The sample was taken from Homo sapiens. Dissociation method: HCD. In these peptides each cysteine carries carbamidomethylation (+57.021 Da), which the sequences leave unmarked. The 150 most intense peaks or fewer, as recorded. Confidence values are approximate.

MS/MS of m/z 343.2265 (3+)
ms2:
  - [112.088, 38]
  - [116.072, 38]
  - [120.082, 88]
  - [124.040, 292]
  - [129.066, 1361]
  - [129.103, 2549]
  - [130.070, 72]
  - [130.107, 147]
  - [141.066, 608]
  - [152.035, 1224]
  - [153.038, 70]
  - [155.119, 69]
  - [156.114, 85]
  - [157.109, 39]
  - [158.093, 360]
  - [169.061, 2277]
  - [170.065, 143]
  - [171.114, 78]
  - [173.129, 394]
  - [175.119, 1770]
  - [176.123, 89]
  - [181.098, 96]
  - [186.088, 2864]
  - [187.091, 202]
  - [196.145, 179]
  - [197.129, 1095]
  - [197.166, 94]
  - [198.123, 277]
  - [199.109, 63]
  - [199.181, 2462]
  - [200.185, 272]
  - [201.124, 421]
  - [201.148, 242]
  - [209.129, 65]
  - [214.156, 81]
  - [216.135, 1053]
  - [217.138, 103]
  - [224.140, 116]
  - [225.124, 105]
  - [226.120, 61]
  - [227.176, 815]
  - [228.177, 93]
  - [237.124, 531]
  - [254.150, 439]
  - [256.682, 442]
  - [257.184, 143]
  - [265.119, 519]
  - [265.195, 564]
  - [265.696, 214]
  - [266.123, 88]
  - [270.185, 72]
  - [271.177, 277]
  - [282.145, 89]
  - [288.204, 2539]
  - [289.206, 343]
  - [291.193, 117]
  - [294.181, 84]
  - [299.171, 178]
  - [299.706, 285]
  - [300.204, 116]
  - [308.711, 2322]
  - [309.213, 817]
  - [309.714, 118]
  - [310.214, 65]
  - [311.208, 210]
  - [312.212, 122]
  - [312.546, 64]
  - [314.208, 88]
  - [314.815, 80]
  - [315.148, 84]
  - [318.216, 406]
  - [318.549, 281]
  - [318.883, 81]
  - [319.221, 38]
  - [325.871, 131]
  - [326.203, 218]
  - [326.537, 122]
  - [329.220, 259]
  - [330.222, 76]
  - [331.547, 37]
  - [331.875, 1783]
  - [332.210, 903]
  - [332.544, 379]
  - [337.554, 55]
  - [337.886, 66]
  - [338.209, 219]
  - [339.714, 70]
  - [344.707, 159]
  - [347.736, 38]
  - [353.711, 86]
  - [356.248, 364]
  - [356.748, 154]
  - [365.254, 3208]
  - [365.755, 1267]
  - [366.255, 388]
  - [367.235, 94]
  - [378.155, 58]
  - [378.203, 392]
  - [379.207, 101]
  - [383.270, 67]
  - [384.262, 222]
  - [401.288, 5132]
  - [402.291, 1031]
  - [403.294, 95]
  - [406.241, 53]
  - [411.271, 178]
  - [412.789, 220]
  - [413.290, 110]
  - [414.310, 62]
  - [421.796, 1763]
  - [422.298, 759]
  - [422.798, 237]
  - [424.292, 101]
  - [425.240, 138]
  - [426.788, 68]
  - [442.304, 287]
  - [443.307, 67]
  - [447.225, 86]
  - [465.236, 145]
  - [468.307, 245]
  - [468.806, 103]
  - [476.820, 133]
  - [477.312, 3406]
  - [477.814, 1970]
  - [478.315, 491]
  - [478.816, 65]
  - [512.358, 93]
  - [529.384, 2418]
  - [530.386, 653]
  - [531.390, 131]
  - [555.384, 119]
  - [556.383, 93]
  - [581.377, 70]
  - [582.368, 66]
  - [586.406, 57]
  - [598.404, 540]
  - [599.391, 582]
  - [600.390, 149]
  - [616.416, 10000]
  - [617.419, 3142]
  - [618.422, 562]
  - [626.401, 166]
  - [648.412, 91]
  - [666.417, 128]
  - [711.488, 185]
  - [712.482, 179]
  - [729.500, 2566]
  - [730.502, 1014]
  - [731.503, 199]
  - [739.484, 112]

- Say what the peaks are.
  y5 616.416; y3 401.288; y8-NH3 2+ 477.312; y6 2+ 365.254; y5 M+1 617.419; b2 186.088; y6 729.500; y2 288.204; int. IL-CO 199.181; y4 529.384; y5 2+ 308.711; b2-NH3 169.061; y8-NH3 2+ M+1 477.814; y7 2+ 421.796; y6 2+ M+1 365.755; int. SK 216.135; y3 M+1 402.291; y6 M+1 730.502; y5 2+ M+1 309.213; int. IL 227.176; y7 2+ M+1 422.298; y4 M+1 530.386; y5-NH3 599.391; y4 2+ 265.195; y5 M+2 618.422; y5-H2O 598.404; y8-NH3 2+ M+2 478.315; y4-NH3 2+ 256.682; int. LS 201.124; int. LS-CO 173.129; y6 2+ M+2 366.255; y6-H2O 2+ 356.248; a2 158.093; y2 M+1 289.206; int. ILSK 442.304; y5-H2O 2+ 299.706; int. SK-H2O 198.123; a3 271.177; int. IL-CO M+1 200.185; int. LSK 329.220; y3 2+ 201.148; y7 2+ M+2 422.798; y3-NH3 384.262; y7-H2O 2+ 412.789; y4 2+ M+1 265.696; int. LSK-H2O 311.208; b2 M+1 187.091; y6 M+2 731.503; y6-H2O 711.488; b3 299.171; y6-H2O 2+ M+1 356.748; y5-NH3 M+1 600.390; b2-NH3 M+1 170.065; y4-NH3 2+ M+1 257.184; y8-H2O 2+ 476.820; y4 M+2 531.390; y5 2+ M+2 309.714; y7-H2O 2+ M+1 413.290; int. SK M+1 217.138; y3 M+2 403.294; y4-NH3 512.358; int. IL M+1 228.177; b3-NH3 282.145; int. ILS 314.208; int. LSK M+1 330.222; int. ILSK M+1 443.307; precursor-NH3 3+ M+1 337.886; y5 2+ M+3 310.214; y8-NH3 2+ M+3 478.816; precursor-NH3 3+ 337.554; Imm-R-NH3 112.088

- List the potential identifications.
  GQILSKLRL
Assignment confidence: very high

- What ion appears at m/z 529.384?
  Peak m/z 529.384 -> y4: the last 4 residues (KLRL), charge 1+.

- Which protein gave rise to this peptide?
  Transforming growth factor beta-3 proprotein (TGFB3, P10600), residues 45 to 53; number of other genes with the same peptide: 1.